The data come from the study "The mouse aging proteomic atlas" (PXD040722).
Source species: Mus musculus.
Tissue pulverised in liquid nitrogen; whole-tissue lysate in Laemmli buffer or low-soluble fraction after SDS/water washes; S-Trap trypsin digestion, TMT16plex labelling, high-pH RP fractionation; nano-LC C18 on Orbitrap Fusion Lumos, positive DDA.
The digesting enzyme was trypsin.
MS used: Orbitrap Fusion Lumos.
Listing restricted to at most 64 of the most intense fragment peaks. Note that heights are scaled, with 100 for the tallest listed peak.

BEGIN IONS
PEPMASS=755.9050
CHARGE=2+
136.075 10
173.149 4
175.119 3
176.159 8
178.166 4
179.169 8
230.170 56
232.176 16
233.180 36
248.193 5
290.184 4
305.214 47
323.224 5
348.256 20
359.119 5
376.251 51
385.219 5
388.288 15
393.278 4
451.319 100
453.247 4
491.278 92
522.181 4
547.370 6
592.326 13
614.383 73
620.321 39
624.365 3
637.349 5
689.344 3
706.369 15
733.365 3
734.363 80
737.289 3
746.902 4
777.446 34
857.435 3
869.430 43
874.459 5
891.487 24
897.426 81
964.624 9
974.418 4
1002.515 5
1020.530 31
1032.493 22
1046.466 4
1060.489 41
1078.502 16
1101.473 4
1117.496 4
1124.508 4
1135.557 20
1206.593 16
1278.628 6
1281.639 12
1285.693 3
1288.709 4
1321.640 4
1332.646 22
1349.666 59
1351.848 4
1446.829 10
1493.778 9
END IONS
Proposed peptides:
1) (tmtpro)-ADENYYK(tmtpro) | 99%
Chemical formula: C56[13C]14H105N11[15N]4O21 | Calculated mass: 1509.7961 Da | Cleavages seen: 6 of 6 | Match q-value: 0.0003 | Protein: Tyrosine-protein kinase SYK (Syk, P48025) | Protein's organism: Mus musculus
Fragment matches:
451.319: y1
614.383: y2
777.446: y3
891.487: y4
1020.530: y5
1135.557: y6
376.251: b1
491.278: b2
620.321: b3
734.363: b4
897.426: b5
1060.489: b6
874.459: y4-NH3
1002.515: y5-H2O
348.256: a1
592.326: a3
706.369: a4
869.430: a5
1032.493: a6
746.902: precursor-H2O^2
359.119: int. DEN
522.181: int. DENY
136.075: imm(Y)
305.214: intact tag